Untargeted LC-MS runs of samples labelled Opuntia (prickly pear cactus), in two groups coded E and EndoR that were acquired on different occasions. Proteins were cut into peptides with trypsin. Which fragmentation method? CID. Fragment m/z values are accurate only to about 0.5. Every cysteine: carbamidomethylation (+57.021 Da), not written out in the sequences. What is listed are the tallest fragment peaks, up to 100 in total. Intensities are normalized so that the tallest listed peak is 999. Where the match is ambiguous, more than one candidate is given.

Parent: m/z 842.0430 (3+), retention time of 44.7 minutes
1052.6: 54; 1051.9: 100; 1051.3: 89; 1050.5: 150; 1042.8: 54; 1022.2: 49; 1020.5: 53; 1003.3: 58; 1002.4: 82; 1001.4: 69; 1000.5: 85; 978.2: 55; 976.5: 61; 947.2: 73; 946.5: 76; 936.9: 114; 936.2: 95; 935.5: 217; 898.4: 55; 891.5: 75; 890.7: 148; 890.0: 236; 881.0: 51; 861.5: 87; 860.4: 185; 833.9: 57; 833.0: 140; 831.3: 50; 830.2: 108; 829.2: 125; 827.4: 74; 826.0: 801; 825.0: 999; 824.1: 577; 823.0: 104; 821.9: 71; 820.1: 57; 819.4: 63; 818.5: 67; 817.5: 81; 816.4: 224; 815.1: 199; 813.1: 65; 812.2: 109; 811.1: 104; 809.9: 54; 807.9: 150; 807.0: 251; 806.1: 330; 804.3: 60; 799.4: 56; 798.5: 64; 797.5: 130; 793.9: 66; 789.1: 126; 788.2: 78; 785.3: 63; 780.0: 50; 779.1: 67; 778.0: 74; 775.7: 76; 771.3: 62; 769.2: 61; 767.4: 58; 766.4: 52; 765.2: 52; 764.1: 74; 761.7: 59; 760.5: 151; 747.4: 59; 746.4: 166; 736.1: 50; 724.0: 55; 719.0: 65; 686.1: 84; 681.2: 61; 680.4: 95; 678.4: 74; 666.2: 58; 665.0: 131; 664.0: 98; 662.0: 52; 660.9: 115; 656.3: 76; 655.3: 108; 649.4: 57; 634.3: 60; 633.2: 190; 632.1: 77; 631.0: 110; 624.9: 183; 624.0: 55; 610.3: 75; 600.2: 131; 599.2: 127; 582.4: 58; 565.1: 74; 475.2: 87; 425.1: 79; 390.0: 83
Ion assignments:
  633.2 y6+
  746.4 y7+ +I
  660.9 y12++
  935.5 y16++
  1050.5 y18++ +TE
  425.1 b4+
  655.3 b6+ +TE
  797.5 b13++
  890.0 b15++ +NA
  634.3 y6+ iso1
  747.4 y7+ iso1
Best hit: IDPVTECCTQTCQNAISEAAQK 0.90
Molecular formula: C100H166N30O40S3
Calculated monoisotopic mass: 2523.1040 Da
Matched intensity: 13%
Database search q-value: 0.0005
Precursor neutral mass: 2523.107 Da
Order not fixed by the main ion series: I1-V4, T5-E6, C7-Q10, T11-Q13, N14-A15, S17-K22